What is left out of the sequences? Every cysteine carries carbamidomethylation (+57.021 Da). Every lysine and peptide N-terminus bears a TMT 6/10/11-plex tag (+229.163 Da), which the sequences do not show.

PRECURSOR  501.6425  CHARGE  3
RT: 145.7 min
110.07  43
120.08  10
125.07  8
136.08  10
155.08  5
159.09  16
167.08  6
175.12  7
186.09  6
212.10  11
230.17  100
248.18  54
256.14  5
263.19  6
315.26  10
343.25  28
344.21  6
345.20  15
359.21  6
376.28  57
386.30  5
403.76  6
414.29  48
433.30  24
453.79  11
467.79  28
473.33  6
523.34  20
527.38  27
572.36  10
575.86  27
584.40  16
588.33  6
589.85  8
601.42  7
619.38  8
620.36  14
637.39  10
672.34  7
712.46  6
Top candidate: LALGQGPNFK (confidence 99%)
Formula: C64[13C]8H117N15[15N]2O17; Calculated mass: 1501.9022 Da; Precursor error: +2.3 ppm; Explained intensity: 52%; Bonds covered: 8 of 9
Peak identities: 120.08 is immonium F; 230.17 is tag ion; 315.26 is a1; 343.25 is b1; 359.21 is y4-17^2; 376.28 is y1; 386.30 is a2; 414.29 is b2; 523.34 is y2; 527.38 is b3; 584.40 is b4; 619.38 is y3-18; 620.36 is y3-17; 637.39 is y3; 712.46 is b5

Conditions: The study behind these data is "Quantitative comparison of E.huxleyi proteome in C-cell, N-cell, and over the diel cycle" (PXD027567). The sample under study is from Emiliania huxleyi. enzyme=trypsin. The spectra come from Q Exactive HF, and fragmentation was by HCD.